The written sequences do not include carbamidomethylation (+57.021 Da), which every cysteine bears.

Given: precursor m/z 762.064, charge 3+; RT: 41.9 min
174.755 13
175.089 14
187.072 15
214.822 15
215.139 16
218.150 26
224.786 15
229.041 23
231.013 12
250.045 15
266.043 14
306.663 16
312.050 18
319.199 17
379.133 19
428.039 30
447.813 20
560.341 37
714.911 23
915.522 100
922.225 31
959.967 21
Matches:
1. MAYKGSVDNGAFKAQGVQLTAK	0.60
What each peak is:
175.09,a2
218.15,y2
319.20,y3
560.34,y5
915.52,y9

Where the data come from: Digested with trypsin.